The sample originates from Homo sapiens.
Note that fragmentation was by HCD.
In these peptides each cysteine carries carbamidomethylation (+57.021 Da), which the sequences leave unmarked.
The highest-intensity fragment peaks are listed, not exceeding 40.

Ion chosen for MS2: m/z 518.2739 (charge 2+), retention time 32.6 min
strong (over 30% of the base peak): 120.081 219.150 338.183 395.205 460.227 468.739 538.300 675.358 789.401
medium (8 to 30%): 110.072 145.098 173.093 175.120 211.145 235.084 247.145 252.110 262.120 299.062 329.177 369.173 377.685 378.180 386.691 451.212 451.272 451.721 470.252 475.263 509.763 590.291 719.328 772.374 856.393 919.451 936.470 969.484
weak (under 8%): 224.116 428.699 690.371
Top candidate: VFNHSLYR
Reliability: 99%
PTMs: none | Calculated monoisotopic mass: 1034.5298 Da | Mass error: +3.4 ppm | From protein: Mediator of RNA polymerase II transcription subunit 15 (MED15, Q96RN5) | Position in protein: 633-640 | Species: Homo sapiens | Measured neutral mass: 1034.533 Da | Residues whose order the peaks leave open: none
Fragment ions: immonium H = 110.072; immonium F = 120.081; y1 = 175.120; a2 = 219.150; internal NH-CO = 224.116; b2 = 247.145; internal NH = 252.110; internal FN = 262.120; y5-H2O++ = 329.177; y2 = 338.183; y6-NH3++ = 386.691; y6++ = 395.205; y3 = 451.272; y7-NH3++ = 460.227; y7++ = 468.739; precursor-NH3++ = 509.763; y4 = 538.300; y5 = 675.358; y6-NH3 = 772.374; y6 = 789.401; y7-NH3 = 919.451; y7 = 936.470